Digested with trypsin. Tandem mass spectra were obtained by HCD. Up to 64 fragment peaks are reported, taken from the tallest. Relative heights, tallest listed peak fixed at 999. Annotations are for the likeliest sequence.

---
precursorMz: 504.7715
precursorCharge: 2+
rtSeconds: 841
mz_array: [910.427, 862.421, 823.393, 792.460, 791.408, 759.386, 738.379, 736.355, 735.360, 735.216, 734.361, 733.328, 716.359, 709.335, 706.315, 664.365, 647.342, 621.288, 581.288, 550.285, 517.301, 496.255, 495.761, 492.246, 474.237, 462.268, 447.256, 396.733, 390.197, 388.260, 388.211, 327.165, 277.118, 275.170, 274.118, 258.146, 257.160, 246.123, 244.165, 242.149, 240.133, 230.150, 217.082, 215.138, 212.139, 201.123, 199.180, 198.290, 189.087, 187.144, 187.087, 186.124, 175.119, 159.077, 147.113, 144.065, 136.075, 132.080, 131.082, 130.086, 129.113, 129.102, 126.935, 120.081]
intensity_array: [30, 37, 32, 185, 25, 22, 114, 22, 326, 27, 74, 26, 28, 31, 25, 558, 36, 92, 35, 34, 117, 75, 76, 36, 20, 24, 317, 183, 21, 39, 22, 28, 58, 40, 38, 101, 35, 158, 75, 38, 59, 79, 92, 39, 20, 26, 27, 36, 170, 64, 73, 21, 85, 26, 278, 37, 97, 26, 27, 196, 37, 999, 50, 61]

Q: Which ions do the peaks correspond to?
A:
147.113	y1
275.170	y2
388.260	y3
517.301	y4
664.365	y5
792.460	y6
396.733	y6^2+
447.256	y7^2+
217.082	b2
492.246	b4
621.288	b5
734.361	b6
862.421	b7
129.102	y1-H2O
130.086	y1-NH3
257.160	y2-H2O
258.146	y2-NH3
647.342	y5-NH3
327.165	b3-H2O
474.237	b4-H2O
716.359	b6-H2O
189.087	a2
495.761	prec-H2O^2+
496.255	prec-NH3^2+
212.139	internal-TK-H2O
230.150	internal-TK
242.149	internal-LQ
277.118	internal-FE
120.081	Imm-F

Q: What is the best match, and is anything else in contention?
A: DTKFELQK
Certainty: very high
Close rivals: none

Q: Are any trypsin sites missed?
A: No cut occurred after K3, so the count is 1.

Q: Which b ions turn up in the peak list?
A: b2, b4, b5, b6 and b7.

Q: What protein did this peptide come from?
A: V-SNARE coiled-coil homology domain-containing protein (AWC38_SpisGene1472, A0A2B4SWT0), residues 2344 to 2351.